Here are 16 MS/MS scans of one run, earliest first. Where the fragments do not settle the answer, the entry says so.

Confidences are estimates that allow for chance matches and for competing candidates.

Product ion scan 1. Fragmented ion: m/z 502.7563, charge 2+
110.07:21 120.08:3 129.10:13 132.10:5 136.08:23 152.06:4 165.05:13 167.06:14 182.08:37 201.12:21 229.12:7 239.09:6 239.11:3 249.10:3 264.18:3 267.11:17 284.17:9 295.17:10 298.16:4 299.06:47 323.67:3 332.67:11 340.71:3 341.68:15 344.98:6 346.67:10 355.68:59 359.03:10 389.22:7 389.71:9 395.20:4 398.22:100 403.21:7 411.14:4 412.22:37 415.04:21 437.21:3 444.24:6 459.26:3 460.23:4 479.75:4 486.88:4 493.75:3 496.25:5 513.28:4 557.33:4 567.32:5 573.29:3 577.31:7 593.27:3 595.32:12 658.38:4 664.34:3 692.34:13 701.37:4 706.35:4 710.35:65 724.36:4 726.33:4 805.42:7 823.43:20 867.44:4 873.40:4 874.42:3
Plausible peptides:
#1 HEKTVDIY - confident
Molecular formula: C45H69N11O15; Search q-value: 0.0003; Measured neutral mass: 1003.498 Da
Peak annotations: {"imm(H)": 110.07, "imm(Y)": 136.08, "y1": 182.08, "internal TV": 201.12, "internal DI": 229.12, "a2": 239.11, "b2-H2O": 249.10, "b2": 267.11, "y2": 295.17, "b5++": 298.16, "b6-H2O++": 346.67, "b6++": 355.68, "b3": 395.20, "b7-H2O++": 403.21, "b7++": 412.22, "internal KTVD": 444.24, "precursor-H2O++": 493.75, "b4": 496.25, "a5": 567.32, "b5-H2O": 577.31, "b5": 595.32, "b6-H2O": 692.34, "b6": 710.35, "b7-H2O": 805.42, "b7": 823.43, "y7": 867.44}

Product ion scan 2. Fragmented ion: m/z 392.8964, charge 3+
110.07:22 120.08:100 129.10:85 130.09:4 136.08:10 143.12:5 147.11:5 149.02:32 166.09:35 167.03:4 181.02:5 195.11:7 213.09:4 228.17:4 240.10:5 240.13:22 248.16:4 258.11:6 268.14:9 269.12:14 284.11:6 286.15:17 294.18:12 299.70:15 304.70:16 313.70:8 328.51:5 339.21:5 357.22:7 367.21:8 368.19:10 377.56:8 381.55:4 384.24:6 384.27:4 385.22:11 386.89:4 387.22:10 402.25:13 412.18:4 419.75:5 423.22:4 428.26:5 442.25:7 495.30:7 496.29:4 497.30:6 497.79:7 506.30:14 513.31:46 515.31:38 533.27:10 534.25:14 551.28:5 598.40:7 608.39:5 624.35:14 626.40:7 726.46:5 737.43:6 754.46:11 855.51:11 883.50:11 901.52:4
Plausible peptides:
#1 ERVKIQEKF - confident
Molecular formula: C53H89N15O15; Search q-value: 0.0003; Measured neutral mass: 1175.667 Da
Peak annotations: {"imm(F)": 120.08, "y1": 166.09, "internal VK": 228.17, "internal QE-H2O": 240.10, "b4-H2O++": 248.16, "internal QE": 258.11, "b2-H2O": 268.14, "b2-NH3": 269.12, "b2": 286.15, "y2": 294.18, "b5-H2O++": 304.70, "b5++": 313.70, "a3": 357.22, "b3-H2O": 367.21, "b3-NH3": 368.19, "internal RVK": 384.27, "b3": 385.22, "precursor-H2O+++": 386.89, "precursor-NH3+++": 387.22, "y3": 423.22, "b7++": 442.25, "b4-H2O": 495.30, "b4-NH3": 496.29, "b8-H2O++": 497.30, "b8-NH3++": 497.79, "b8++": 506.30, "b4": 513.31, "y4-H2O": 533.27, "y4-NH3": 534.25, "y4": 551.28, "a5": 598.40, "b5-H2O": 608.39, "b5": 626.40, "a6": 726.46, "b6-NH3": 737.43, "b6": 754.46, "a7": 855.51, "b7": 883.50}

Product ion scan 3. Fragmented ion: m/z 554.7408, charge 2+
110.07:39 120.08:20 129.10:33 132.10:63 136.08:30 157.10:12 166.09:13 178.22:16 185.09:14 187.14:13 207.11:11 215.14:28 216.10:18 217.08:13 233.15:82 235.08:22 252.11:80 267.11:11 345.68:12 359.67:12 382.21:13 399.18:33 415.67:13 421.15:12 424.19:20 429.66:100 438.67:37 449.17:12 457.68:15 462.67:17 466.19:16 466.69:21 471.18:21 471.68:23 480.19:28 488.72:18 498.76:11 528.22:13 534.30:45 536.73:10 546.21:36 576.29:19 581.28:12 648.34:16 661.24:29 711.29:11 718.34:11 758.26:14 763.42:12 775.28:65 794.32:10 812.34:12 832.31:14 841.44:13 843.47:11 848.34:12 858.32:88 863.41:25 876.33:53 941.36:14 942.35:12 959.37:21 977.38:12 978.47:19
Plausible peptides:
#1 NHFM[Oxidation]DNTTL - confident
Molecular formula: C46H69N13O17S; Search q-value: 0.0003; Measured neutral mass: 1107.467 Da
Peak annotations: {"imm(H)": 110.07, "imm(F)": 120.08, "y1": 132.10, "y2-H2O": 215.14, "internal NT": 216.10, "y2": 233.15, "b2-NH3": 235.08, "b2": 252.11, "b3": 399.18, "b7-H2O++": 429.66, "b7++": 438.67, "b8-H2O++": 480.19, "y8-H2O++": 488.72, "b4": 546.21, "b5": 661.24, "b6-CH4SO": 711.29, "b6-NH3": 758.26, "b6": 775.28, "b7-CH4SO": 812.34, "a7": 848.34, "b7-H2O": 858.32, "b7": 876.33, "b8-H2O": 959.37, "b8": 977.38}

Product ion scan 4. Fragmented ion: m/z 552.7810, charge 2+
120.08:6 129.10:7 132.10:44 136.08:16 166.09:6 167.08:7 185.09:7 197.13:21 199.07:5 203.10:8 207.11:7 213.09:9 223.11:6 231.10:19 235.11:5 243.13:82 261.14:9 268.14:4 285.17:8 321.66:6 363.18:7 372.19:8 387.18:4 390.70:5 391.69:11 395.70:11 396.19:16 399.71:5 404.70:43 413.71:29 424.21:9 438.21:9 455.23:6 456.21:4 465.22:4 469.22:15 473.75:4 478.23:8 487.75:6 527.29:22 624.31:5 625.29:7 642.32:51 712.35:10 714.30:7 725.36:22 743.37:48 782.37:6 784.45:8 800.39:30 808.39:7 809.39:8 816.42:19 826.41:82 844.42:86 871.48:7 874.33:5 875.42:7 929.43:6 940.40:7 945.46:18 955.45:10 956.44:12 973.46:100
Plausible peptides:
#1 QRLEDTTEL - confident
Molecular formula: C45H77N13O19; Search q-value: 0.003; Measured neutral mass: 1103.547 Da
Peak annotations: {"y1": 132.10, "internal TT-H2O": 185.09, "internal TT": 203.10, "internal TE-H2O": 213.09, "internal TE": 231.10, "y2-H2O": 243.13, "y2": 261.14, "b2-NH3": 268.14, "b2": 285.17, "b5++": 321.66, "b6-H2O++": 363.18, "b6++": 372.19, "b7-H2O++": 413.71, "b8-H2O++": 478.23, "b4": 527.29, "b5-H2O": 624.31, "b5-NH3": 625.29, "b5": 642.32, "b6-H2O": 725.36, "b6": 743.37, "a7": 816.42, "b7-H2O": 826.41, "b7": 844.42, "a8": 945.46, "b8-H2O": 955.45, "b8-NH3": 956.44, "b8": 973.46}

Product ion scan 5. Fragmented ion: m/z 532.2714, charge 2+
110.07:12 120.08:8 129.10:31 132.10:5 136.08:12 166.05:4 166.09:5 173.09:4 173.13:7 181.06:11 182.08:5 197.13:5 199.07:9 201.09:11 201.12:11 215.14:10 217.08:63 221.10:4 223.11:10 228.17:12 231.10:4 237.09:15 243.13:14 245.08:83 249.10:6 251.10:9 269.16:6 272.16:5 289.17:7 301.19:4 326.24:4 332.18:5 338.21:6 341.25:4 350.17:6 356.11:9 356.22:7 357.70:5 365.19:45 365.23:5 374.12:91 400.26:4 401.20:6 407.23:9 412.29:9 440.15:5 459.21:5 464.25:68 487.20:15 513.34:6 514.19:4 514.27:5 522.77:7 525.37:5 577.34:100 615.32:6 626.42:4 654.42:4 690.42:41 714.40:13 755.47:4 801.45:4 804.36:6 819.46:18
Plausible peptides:
#1 DEEIIVKAM[Oxidation] - confident
Molecular formula: C45H78N10O17S; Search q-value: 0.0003; Measured neutral mass: 1062.528 Da
Peak annotations: {"y1": 166.05, "y2-CH4SO": 173.09, "internal EI-CO": 215.14, "a2": 217.08, "internal VK": 228.17, "y2": 237.09, "internal EI": 243.13, "b2": 245.08, "y5++": 289.17, "y3-CH4SO": 301.19, "internal IIV": 326.24, "internal EII-H2O": 338.21, "internal IVK": 341.25, "b3-H2O": 356.11, "internal EII": 356.22, "y3": 365.19, "b3": 374.12, "y4-CH4SO": 400.26, "internal IVKA": 412.29, "a4": 459.21, "y4": 464.25, "b4": 487.20, "y5-CH4SO": 513.34, "y5": 577.34, "y6-CH4SO": 626.42, "y6": 690.42, "y7-CH4SO": 755.47, "y7-H2O": 801.45, "y7": 819.46}

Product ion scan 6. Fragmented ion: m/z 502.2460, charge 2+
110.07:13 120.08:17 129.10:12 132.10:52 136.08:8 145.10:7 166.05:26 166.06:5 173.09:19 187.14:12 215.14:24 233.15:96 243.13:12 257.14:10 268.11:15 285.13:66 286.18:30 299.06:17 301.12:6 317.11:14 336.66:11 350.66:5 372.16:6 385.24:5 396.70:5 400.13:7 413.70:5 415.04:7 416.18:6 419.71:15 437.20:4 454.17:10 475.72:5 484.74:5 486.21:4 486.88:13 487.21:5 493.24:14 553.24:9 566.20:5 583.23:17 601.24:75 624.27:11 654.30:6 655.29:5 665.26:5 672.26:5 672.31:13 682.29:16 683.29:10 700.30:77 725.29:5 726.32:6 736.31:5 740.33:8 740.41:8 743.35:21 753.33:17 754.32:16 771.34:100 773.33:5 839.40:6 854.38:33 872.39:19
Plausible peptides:
#1 FHSNDVATL - confident
Molecular formula: C44H66N12O15; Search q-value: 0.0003; Measured neutral mass: 1002.477 Da
Peak annotations: {"imm(H)": 110.07, "imm(F)": 120.08, "y1": 132.10, "internal AT-CO": 145.10, "internal AT": 173.09, "y2-H2O": 215.14, "y2": 233.15, "a2": 257.14, "b2": 285.13, "y3-H2O": 286.18, "b5++": 301.12, "internal SND": 317.11, "b6++": 350.66, "b3": 372.16, "y4-H2O": 385.24, "internal SNDV": 416.18, "y8-H2O++": 419.71, "internal HSND": 454.17, "b4": 486.21, "precursor-H2O++": 493.24, "b5-H2O": 583.23, "b5": 601.24, "a6": 672.31, "b6-H2O": 682.29, "b6": 700.30, "a7": 743.35, "b7-H2O": 753.33, "b7-NH3": 754.32, "b7": 771.34, "b8-H2O": 854.38, "b8": 872.39}

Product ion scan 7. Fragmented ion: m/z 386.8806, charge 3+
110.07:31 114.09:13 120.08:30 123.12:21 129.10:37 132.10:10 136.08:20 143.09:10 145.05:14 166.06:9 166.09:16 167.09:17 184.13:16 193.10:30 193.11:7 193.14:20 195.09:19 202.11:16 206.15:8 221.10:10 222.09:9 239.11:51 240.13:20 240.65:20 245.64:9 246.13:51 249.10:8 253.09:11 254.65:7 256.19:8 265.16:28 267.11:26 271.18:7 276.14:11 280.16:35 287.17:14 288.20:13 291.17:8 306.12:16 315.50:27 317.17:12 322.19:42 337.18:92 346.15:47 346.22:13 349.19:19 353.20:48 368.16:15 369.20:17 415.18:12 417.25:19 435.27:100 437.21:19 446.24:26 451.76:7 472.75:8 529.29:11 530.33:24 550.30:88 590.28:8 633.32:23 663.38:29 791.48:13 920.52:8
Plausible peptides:
#1 THEKLDFRL - confident
Molecular formula: C52H83N15O15; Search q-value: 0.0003; Measured neutral mass: 1157.620 Da
Peak annotations: {"imm(H)": 110.07, "y1-H2O": 114.09, "imm(F)": 120.08, "y1": 132.10, "b2-H2O": 221.10, "b2": 239.11, "y2-NH3": 271.18, "y2": 288.20, "y8+++": 353.20, "b3": 368.16, "y3": 435.27, "y7-H2O++": 451.76, "y8++": 529.29, "y4": 550.30, "y5": 663.38, "y6": 791.48, "y7": 920.52}

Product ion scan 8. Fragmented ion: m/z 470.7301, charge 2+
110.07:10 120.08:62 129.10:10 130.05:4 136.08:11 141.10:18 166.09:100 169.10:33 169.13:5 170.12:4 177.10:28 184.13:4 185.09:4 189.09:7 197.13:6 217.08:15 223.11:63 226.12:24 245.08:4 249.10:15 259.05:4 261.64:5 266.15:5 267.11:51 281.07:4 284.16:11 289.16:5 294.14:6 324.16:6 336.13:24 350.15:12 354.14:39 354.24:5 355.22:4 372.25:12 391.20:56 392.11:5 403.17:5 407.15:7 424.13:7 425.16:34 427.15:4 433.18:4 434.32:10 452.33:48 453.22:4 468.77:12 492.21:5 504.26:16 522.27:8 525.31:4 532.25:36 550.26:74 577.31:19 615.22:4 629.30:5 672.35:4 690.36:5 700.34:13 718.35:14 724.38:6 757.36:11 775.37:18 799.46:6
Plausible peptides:
#1 EHSPVPAGF - confident
Molecular formula: C43H61N11O13; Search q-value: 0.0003; Measured neutral mass: 939.446 Da
Peak annotations: {"imm(H)": 110.07, "imm(F)": 120.08, "internal PA-CO": 141.10, "y1": 166.09, "internal PA": 169.10, "internal PV-CO": 169.13, "internal SP": 185.09, "internal PV": 197.13, "y2": 223.11, "internal PAG": 226.12, "b2-H2O": 249.10, "internal SPV-H2O": 266.15, "b2": 267.11, "internal SPV": 284.16, "y3": 294.14, "b6++": 324.16, "b3-H2O": 336.13, "b3": 354.14, "y4": 391.20, "b4-H2O": 433.18, "a5": 522.27, "b5-H2O": 532.25, "b5": 550.26, "b6-H2O": 629.30, "a7": 690.36, "b7-H2O": 700.34, "b7": 718.35, "b8-H2O": 757.36, "b8": 775.37}

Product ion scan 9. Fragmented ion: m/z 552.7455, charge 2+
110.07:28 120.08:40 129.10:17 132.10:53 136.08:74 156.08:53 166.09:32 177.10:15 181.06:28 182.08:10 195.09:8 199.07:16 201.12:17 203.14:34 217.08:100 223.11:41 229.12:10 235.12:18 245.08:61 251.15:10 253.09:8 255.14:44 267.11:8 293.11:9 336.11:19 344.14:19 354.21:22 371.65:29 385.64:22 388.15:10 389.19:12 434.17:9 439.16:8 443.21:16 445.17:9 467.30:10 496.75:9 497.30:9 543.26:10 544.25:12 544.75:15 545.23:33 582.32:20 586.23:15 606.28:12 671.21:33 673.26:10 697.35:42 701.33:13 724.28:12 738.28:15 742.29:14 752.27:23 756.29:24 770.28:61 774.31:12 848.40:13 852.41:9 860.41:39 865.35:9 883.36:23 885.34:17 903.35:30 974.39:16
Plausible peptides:
#1 DEYDDIVVH - confident
Molecular formula: C48H69N11O19; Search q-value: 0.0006; Measured neutral mass: 1103.476 Da
Peak annotations: {"imm(H)": 110.07, "imm(Y)": 136.08, "y1": 156.08, "a2": 217.08, "b2": 245.08, "y2": 255.14, "internal DDI": 344.14, "y3": 354.21, "internal DDIV": 443.21, "y4": 467.30, "y5": 582.32, "y6": 697.35, "y7": 860.41}

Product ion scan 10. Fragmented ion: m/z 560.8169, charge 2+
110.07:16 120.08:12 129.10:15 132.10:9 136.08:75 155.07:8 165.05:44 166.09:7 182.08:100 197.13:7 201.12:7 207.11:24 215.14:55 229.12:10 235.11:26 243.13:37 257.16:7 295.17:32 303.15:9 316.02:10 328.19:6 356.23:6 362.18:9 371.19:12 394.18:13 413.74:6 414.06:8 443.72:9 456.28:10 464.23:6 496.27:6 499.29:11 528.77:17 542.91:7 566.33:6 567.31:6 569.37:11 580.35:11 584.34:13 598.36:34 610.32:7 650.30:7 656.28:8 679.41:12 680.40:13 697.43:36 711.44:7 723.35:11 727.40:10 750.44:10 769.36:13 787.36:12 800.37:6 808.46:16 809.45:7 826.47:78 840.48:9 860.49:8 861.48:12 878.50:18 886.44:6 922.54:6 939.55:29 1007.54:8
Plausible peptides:
#1 LEQKVVELY - confident
Molecular formula: C52H85N11O16; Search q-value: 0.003; Measured neutral mass: 1119.619 Da
Peak annotations: {"imm(Y)": 136.08, "y1": 182.08, "internal VE-CO": 201.12, "a2": 215.14, "internal VE": 229.12, "b2": 243.13, "internal QK": 257.16, "y2": 295.17, "internal VVE": 328.19, "internal QKV": 356.23, "b3": 371.19, "b7++": 413.74, "internal KVVE": 456.28, "b4": 499.29, "b5-H2O": 580.35, "b5": 598.36, "b6-H2O": 679.41, "b6-NH3": 680.40, "b6": 697.43, "y6": 750.44, "b7-H2O": 808.46, "b7": 826.47, "y7-H2O": 860.49, "y7": 878.50, "b8": 939.55, "y8": 1007.54}

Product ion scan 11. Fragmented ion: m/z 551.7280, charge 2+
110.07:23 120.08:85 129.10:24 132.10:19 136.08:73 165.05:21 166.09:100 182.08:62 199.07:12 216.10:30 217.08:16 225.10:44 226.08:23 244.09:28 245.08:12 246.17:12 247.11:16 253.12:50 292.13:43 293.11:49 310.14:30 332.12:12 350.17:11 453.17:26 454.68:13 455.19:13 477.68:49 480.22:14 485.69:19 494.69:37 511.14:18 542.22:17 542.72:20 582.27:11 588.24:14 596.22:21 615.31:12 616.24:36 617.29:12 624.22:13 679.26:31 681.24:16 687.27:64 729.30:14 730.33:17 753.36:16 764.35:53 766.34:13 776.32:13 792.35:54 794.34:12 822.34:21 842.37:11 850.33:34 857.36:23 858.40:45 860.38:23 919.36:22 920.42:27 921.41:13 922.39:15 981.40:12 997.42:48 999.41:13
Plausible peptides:
#1 DEAHYAYSF - confident
Molecular formula: C51H63N11O17; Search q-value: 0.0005; Measured neutral mass: 1101.441 Da
Peak annotations: {"imm(H)": 110.07, "imm(F)": 120.08, "imm(Y)": 136.08, "y1": 166.09, "a2": 217.08, "b2": 245.08, "y2": 253.12, "b4": 453.17, "precursor-H2O++": 542.72, "a5": 588.24, "b5": 616.24, "b6": 687.27, "a7": 822.34, "b7": 850.33, "b8-H2O": 919.36}

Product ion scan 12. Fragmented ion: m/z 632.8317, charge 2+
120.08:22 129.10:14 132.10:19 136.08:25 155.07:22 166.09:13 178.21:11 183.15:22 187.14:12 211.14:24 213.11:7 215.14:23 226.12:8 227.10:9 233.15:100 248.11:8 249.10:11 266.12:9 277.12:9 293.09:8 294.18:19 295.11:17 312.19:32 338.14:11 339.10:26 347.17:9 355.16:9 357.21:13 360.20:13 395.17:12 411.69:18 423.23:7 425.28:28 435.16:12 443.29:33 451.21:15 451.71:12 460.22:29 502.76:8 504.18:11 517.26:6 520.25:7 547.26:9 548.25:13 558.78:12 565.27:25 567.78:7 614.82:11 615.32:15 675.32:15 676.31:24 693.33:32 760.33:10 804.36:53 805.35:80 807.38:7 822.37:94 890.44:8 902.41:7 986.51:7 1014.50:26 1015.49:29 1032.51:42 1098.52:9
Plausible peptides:
#1 QHEGLQEPLTL - confident
Molecular formula: C55H89N15O19; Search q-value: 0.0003; Measured neutral mass: 1263.649 Da
Peak annotations: {"y1": 132.10, "internal PL-CO": 183.15, "internal PL": 211.14, "y2-H2O": 215.14, "internal EP": 227.10, "y2": 233.15, "b2-H2O": 248.11, "b2-NH3": 249.10, "b2": 266.12, "internal PLT-H2O": 294.18, "internal PLT": 312.19, "b6++": 347.17, "internal QEP": 355.16, "b3": 395.17, "b7++": 411.69, "y4-H2O": 425.28, "b4-NH3": 435.16, "y4": 443.29, "b8-H2O++": 451.21, "b8-NH3++": 451.71, "b8++": 460.22, "b5-H2O": 547.26, "b5-NH3": 548.25, "b5": 565.27, "b6-H2O": 675.32, "b6-NH3": 676.31, "b6": 693.33, "b7-H2O": 804.36, "b7-NH3": 805.35, "b7": 822.37, "b8-NH3": 902.41, "b9-H2O": 1014.50, "b9-NH3": 1015.49, "b9": 1032.51}

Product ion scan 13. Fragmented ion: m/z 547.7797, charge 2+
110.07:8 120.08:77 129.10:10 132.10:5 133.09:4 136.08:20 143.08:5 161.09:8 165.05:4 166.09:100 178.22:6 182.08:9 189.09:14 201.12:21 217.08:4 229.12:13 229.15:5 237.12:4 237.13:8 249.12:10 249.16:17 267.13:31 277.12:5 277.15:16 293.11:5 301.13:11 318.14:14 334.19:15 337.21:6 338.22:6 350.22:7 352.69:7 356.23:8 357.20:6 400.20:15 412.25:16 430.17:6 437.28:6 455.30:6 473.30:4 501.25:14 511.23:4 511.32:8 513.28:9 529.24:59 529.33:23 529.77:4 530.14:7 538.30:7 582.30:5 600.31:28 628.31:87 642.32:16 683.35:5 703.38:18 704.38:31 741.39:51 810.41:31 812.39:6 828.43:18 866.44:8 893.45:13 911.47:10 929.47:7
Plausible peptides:
#1 VEYHVISTF - confident
Molecular formula: C52H75N11O15; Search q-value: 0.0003; Measured neutral mass: 1093.545 Da
Peak annotations: {"imm(H)": 110.07, "imm(F)": 120.08, "imm(Y)": 136.08, "internal ST-CO": 161.09, "y1": 166.09, "internal ST": 189.09, "a2": 201.12, "b2": 229.12, "internal HV": 237.13, "y2-H2O": 249.12, "y2": 267.13, "internal EY": 293.11, "internal YH": 301.13, "internal HVI": 350.22, "internal YHV": 400.20, "internal EYH": 430.17, "a4": 501.25, "b4-H2O": 511.23, "internal YHVI": 513.28, "b4": 529.24, "a5": 600.31, "b5": 628.31, "y6": 703.38, "b6": 741.39, "b7-H2O": 810.41, "b7": 828.43, "y7": 866.44, "b8-H2O": 911.47, "b8": 929.47}

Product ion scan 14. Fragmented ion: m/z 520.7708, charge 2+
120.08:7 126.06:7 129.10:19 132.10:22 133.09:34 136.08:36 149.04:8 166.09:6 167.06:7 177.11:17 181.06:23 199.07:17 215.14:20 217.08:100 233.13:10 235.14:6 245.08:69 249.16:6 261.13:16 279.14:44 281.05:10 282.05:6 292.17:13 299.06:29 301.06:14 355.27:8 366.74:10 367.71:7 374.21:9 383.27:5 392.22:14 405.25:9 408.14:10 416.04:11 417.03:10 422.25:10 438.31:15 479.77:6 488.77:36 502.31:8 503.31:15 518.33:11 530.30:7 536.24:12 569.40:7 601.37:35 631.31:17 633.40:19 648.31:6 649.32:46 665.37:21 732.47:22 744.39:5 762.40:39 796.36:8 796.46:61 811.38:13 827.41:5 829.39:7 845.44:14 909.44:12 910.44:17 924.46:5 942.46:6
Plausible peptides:
#1 DEYKIIM[Oxidation]L - confident
Molecular formula: C47H77N9O15S; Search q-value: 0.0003; Measured neutral mass: 1039.527 Da
Peak annotations: {"y1": 132.10, "imm(Y)": 136.08, "y2-CH4SO": 215.14, "a2": 217.08, "b2": 245.08, "y2-H2O": 261.13, "y2": 279.14, "internal YK": 292.17, "internal KII": 355.27, "y3-H2O": 374.21, "y3": 392.22, "internal YKI": 405.25, "b3": 408.14, "precursor-CH4SO++": 488.77, "internal KIIM[Oxidation]": 502.31, "internal YKII": 518.33, "b4": 536.24, "y5-CH4SO": 569.40, "b5-H2O": 631.31, "y5": 633.40, "b5": 649.32, "y6-CH4SO": 732.47, "b6-H2O": 744.39, "b6": 762.40, "y6": 796.46, "b7-CH4SO": 845.44, "b7": 909.44}

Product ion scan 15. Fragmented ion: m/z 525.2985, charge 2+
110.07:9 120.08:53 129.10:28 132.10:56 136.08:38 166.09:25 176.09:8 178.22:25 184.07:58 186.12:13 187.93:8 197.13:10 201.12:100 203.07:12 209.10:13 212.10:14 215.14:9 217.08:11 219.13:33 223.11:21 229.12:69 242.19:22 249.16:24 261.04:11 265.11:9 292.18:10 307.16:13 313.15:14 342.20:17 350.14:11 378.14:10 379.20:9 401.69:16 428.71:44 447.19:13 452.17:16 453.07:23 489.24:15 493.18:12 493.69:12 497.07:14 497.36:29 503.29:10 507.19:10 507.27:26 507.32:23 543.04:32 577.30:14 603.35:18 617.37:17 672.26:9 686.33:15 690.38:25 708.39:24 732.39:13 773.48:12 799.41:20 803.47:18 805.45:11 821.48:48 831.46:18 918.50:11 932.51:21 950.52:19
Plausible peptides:
#1 VELKFVDSL - tentative
#2 VELKFVDSI - doubtful
Leucine and isoleucine cannot be told apart here.
Measured neutral mass: 1048.582 Da
Peak annotations (top candidate): {"imm(F)": 120.08, "y1": 132.10, "a2": 201.12, "y2": 219.13, "b2": 229.12, "b3": 342.20, "b5": 617.37, "y6-H2O": 690.38, "y6": 708.39, "y7-H2O": 803.47, "y7": 821.48, "b7": 831.46, "b8": 918.50, "y8-H2O": 932.51, "y8": 950.52}

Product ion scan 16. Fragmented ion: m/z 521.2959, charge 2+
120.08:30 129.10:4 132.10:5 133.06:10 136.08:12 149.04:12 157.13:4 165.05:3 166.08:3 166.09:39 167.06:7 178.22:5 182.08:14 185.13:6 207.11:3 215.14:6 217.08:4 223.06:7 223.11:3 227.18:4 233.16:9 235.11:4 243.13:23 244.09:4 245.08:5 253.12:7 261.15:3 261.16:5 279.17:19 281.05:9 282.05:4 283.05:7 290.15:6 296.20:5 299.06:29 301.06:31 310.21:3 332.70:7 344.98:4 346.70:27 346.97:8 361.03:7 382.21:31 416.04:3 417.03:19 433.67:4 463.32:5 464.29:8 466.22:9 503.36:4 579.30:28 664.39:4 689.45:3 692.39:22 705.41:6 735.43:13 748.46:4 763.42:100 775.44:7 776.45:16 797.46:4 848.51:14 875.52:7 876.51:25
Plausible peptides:
#1 RHGDILALF - fairly confident
Molecular formula: C48H76N14O12; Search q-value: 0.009; Measured neutral mass: 1040.577 Da
Peak annotations: {"imm(F)": 120.08, "internal LA-CO": 157.13, "y1": 166.09, "internal LA": 185.13, "internal IL": 227.18, "y2-H2O": 261.16, "y2": 279.17, "b5++": 290.15, "b6++": 346.70, "b7++": 382.21, "b4": 466.22, "b5": 579.30, "a6": 664.39, "b6": 692.39, "a7": 735.43, "b7": 763.42, "a8": 848.51, "b8": 876.51}

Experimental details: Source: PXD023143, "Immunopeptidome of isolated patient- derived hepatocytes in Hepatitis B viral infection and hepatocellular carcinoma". The sample was obtained from Homo sapiens. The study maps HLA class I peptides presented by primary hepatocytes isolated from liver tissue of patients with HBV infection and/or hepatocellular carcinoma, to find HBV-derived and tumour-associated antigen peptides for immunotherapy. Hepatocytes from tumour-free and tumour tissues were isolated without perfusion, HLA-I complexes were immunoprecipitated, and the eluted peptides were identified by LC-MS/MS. Experimental condition: extract: HLA-I bound peptides (immunoprecipitation). These are peptides measured without any protease digest. The instrument in this experiment was Orbitrap Fusion Lumos; ions were fragmented by HCD.